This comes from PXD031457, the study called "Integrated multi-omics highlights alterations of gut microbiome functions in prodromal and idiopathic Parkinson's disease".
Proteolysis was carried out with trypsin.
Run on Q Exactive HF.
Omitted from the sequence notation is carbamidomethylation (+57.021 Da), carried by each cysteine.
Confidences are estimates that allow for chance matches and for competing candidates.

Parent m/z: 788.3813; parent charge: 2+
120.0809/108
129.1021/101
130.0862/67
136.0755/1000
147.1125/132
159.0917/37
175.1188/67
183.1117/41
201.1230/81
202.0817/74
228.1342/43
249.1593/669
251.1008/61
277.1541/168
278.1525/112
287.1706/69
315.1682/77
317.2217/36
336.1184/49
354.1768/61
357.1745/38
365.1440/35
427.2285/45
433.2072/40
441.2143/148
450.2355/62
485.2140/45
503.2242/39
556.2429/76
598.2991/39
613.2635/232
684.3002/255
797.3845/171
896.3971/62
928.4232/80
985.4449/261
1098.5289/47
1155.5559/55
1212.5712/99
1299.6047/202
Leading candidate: IYSGGLGMLAGDYMK
Reliability: 99%
Also possible: none in contention
Precursor mass error: +0.5 ppm
Matched intensity: 84%
Bonds covered: 13 of 14
Order not shown by the fragments: I1-Y2
Fragment ions:
129.1021	y1-H2O+
130.0862	y1-NH3+
136.0755	immonium Y
147.1125	y1+
202.0817	internal SGG
228.1342	internal GGL
249.1593	a2+
251.1008	internal YS
277.1541	b2+
278.1525	y2+
315.1682	internal SGGL
336.1184	internal GDY
357.1745	internal LAGD
365.1440	internal YSGG
441.2143	y3+
556.2429	y4+
613.2635	y5+
684.3002	y6+
797.3845	y7+
928.4232	y8+
985.4449	y9+
1098.5289	y10+
1155.5559	y11+
1212.5712	y12+
1299.6047	y13+